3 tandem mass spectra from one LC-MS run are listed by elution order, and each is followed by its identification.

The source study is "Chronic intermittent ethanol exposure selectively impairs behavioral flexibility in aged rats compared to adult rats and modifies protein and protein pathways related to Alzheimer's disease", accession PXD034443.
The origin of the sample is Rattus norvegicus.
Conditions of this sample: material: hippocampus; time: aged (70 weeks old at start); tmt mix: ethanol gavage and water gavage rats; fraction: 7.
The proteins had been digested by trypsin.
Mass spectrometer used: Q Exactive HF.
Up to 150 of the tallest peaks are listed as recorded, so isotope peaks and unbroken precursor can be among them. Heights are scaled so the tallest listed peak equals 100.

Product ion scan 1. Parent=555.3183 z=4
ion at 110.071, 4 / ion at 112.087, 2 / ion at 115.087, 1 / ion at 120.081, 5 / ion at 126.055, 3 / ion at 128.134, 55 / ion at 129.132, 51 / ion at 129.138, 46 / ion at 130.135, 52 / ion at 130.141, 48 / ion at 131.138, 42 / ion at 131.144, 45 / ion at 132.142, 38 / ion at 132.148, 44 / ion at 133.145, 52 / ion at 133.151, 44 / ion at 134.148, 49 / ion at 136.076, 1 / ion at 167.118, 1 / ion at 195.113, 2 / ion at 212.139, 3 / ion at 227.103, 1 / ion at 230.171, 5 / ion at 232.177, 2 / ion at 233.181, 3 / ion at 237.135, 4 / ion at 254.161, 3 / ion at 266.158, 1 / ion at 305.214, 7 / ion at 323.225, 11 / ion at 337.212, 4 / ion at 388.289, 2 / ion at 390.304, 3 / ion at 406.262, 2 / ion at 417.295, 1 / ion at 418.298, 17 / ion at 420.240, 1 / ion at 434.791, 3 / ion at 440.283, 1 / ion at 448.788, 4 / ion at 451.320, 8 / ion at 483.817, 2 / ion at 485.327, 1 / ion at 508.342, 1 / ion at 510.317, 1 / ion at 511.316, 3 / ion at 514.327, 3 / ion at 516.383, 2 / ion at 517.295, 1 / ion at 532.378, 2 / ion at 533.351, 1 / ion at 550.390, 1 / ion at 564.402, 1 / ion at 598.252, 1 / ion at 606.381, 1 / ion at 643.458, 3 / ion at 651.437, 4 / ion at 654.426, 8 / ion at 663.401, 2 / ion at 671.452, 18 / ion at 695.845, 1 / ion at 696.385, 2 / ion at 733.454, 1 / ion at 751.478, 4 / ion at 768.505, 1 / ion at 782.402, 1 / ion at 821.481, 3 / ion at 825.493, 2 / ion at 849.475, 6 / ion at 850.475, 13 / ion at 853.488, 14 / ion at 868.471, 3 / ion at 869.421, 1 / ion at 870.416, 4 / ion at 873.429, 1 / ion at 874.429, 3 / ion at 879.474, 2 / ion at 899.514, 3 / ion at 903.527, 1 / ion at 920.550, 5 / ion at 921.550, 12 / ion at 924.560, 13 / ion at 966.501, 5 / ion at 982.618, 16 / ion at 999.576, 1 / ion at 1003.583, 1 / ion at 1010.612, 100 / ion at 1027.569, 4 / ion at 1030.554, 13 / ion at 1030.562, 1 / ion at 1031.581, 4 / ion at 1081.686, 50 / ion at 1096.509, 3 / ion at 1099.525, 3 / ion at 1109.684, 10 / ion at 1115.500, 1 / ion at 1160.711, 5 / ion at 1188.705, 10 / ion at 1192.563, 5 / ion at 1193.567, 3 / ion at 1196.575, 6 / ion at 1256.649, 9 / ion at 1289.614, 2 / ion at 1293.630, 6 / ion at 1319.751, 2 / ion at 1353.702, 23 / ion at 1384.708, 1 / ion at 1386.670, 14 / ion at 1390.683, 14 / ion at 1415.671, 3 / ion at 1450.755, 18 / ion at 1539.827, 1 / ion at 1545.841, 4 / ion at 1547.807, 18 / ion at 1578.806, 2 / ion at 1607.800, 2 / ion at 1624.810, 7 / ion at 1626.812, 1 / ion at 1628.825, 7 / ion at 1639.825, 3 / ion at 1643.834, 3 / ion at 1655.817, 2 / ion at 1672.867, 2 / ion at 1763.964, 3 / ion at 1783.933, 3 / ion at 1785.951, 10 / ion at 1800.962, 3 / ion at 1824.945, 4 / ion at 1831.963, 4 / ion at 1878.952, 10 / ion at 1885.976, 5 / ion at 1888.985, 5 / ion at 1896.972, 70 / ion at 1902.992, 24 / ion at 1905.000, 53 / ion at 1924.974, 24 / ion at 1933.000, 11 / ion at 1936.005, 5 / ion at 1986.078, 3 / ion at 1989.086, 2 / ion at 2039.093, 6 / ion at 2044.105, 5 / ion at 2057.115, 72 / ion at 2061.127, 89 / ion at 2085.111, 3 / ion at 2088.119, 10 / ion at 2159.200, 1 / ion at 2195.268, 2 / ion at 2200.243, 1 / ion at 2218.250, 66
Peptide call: [TMTpro]-LPRPPPPEMPESLK[TMTpro] with a sodium ion in place of a proton (+21.982 Da) (unlocalised)
Certainty: probable, 90%
Ion assignments:
Imm-R-17 112.087
tag reporter 128.134
tag reporter 129.132
tag reporter 129.138
tag reporter 130.135
tag reporter 130.141
tag reporter 131.138
tag reporter 131.144
tag reporter 132.142
tag reporter 132.148
tag reporter 133.145
tag reporter 133.151
tag reporter 134.148
whole tag 305.214
a1 390.304
b1 418.298
y1 451.320
y2 564.402
a3 643.458
y3 651.437
b3-17 654.426
b3 671.452
b4-17 751.478
b4 768.505
y5 899.514
y6 1030.554
a8 1160.711
b8 1188.705
y8 1256.649
b9 1319.751
y9 1353.702
y10 1450.755
y11 1547.807
y13-17 1783.933
y13 1800.962
precursor 2218.250

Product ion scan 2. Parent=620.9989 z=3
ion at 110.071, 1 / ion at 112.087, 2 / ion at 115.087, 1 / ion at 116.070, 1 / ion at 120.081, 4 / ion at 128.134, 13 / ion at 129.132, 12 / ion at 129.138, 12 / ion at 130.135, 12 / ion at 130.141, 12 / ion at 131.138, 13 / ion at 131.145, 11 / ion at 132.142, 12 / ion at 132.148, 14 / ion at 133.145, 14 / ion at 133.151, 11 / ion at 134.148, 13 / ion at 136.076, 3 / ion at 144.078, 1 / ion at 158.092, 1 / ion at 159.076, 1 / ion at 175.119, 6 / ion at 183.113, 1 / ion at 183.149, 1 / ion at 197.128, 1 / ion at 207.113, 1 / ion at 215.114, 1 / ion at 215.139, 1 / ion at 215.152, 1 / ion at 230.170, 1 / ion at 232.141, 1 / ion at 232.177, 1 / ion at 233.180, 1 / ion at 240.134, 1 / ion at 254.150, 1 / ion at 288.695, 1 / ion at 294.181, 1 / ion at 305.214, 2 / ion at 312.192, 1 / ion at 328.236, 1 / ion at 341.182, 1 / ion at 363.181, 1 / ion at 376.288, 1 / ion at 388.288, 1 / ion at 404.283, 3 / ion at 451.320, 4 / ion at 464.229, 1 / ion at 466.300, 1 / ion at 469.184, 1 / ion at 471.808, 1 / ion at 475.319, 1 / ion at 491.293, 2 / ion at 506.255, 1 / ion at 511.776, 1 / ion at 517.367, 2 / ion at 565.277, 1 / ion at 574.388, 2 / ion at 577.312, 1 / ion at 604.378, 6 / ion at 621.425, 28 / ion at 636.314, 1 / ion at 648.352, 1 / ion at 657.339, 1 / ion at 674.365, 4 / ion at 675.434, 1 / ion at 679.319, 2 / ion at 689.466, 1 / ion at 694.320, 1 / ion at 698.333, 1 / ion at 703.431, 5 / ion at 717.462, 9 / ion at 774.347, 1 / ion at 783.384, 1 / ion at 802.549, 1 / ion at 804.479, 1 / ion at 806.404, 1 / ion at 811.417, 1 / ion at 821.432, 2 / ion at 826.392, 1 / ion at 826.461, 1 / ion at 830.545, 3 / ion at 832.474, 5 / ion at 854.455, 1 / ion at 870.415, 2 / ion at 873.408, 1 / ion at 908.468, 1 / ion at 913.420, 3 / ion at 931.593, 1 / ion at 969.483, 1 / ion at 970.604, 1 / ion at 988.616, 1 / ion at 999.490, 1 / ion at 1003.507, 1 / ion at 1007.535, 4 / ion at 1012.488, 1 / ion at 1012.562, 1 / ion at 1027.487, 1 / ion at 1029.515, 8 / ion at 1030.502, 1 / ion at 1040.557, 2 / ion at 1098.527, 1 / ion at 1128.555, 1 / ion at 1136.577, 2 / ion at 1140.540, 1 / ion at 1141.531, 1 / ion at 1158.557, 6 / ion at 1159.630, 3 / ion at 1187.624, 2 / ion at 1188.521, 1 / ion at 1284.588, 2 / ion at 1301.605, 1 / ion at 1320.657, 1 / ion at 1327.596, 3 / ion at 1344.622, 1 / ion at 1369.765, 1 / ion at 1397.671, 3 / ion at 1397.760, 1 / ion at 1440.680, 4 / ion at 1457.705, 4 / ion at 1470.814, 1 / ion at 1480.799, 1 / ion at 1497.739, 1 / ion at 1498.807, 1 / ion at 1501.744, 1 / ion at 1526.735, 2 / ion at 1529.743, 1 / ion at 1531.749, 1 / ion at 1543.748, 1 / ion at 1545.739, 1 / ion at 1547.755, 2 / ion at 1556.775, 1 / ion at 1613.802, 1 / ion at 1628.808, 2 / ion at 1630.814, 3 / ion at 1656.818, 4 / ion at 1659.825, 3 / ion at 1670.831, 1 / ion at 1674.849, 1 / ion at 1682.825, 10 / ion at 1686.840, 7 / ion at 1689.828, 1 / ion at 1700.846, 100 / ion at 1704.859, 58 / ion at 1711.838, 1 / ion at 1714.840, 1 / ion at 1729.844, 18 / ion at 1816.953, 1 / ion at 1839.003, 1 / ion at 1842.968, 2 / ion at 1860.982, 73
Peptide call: [TMTpro]-VLGEEVSFPLTMGR + a sodium ion in place of a proton (+21.982 Da) (site open)
Certainty: probable, 90%
Ion assignments:
Imm-R-17 112.087
Imm-F 120.081
tag reporter 128.134
tag reporter 129.132
tag reporter 129.138
tag reporter 130.135
tag reporter 130.141
tag reporter 131.138
tag reporter 131.145
tag reporter 132.142
tag reporter 132.148
tag reporter 133.145
tag reporter 133.151
tag reporter 134.148
y1-17 158.092
y1 175.119
y2-17 215.114
y2 232.141
whole tag 305.214
y3 363.181
a1 376.288
b1 404.283
y4 464.229
b2 517.367
b3 574.388
y5 577.312
y6-17 657.339
y6 674.365
a4 675.434
b4 703.431
y7 821.432
a5 826.461
b5 854.455
y8 908.468
y9 1007.535
a7 1012.562
b7 1040.557
y10-18 1140.540
y10-17 1141.531
y10 1158.557
a8 1159.630
b8 1187.624
y12-17 1327.596
y12 1344.622
a10 1369.765
b10 1397.760
y13-17 1440.680
y13 1457.705
a11 1470.814
b11-18 1480.799
b11 1498.807
precursor 1860.982

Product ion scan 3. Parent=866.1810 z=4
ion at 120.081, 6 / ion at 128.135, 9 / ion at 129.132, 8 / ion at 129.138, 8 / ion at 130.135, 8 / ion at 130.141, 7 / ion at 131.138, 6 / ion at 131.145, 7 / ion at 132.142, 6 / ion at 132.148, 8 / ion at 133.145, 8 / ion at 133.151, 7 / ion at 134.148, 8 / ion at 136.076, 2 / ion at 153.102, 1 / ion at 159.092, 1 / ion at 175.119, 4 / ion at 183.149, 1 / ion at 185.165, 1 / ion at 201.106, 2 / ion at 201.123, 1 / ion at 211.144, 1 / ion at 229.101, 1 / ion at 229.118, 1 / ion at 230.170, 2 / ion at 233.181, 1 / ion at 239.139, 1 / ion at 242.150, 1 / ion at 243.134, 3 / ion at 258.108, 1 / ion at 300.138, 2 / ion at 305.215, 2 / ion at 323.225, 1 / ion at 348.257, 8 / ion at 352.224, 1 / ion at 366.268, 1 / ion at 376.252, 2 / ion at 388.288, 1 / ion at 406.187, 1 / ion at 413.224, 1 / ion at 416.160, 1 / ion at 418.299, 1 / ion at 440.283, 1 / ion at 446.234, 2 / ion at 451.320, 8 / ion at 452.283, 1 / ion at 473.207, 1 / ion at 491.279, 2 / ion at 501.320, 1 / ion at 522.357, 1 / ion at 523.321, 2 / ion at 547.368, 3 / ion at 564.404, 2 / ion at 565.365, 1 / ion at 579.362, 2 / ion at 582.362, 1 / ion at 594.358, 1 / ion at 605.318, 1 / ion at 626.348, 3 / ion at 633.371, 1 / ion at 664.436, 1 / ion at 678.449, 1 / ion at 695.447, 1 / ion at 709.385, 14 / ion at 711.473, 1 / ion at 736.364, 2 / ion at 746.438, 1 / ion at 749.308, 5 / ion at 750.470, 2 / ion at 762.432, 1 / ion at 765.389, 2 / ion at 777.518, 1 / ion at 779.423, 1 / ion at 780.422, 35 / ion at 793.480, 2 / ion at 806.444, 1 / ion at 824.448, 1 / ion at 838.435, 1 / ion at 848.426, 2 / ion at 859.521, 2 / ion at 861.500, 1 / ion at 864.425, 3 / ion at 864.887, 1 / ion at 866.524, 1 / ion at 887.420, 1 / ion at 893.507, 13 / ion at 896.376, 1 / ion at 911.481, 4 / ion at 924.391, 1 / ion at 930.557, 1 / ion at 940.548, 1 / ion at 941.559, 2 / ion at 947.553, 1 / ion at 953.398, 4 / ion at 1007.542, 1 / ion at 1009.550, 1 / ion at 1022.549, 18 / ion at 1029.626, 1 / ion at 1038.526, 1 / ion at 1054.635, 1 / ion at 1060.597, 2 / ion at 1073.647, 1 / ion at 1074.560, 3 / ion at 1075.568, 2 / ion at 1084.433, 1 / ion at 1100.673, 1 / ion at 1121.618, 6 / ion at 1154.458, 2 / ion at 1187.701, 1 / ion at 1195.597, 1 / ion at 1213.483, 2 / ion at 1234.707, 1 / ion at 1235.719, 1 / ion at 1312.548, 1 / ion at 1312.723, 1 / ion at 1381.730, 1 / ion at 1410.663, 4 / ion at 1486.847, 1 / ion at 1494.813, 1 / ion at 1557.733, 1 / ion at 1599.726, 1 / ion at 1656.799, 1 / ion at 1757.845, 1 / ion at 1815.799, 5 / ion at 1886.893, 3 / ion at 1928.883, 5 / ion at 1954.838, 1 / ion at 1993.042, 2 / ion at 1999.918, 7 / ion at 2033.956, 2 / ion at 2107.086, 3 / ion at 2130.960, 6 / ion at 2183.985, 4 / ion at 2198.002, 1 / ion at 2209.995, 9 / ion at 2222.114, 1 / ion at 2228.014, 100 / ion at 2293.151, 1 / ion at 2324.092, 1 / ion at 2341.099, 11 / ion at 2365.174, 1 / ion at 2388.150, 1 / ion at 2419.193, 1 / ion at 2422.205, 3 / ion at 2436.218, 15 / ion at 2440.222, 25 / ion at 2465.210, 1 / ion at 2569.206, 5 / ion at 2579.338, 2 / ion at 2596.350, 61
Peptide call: [TMTpro]-AFADALEVIPMALSENSGMNPIQTMTEVR with a sodium ion in place of a proton (+21.982 Da); the site is not settled
Certainty: probable, 90%
Ion assignments:
Imm-F 120.081
tag reporter 128.135
tag reporter 129.132
tag reporter 129.138
tag reporter 130.135
tag reporter 130.141
tag reporter 131.138
tag reporter 131.145
tag reporter 132.142
tag reporter 132.148
tag reporter 133.145
tag reporter 133.151
tag reporter 134.148
y1 175.119
int IP-28 183.149
int PM-28 201.106
int LS 201.123
int IP 211.144
int PM 229.101
int EV 229.118
int IQ 242.150
int LE 243.134
int ADA 258.108
int PMA 300.138
whole tag 305.215
a1 348.257
b1 376.252
int IPMA 413.224
b2 523.321
b3 594.358
b4 709.385
y6 736.364
b5 780.422
y7 864.425
b6 893.507
b7 1022.549
y9 1074.560
y9+i 1075.568
b8 1121.618
b9 1234.707
b9+i 1235.719
y16 1815.799
y17 1928.883
y18 1999.918
y19 2130.960
y20-18 2209.995
y20 2228.014
y21 2341.099
b20 2388.150
y23 2569.206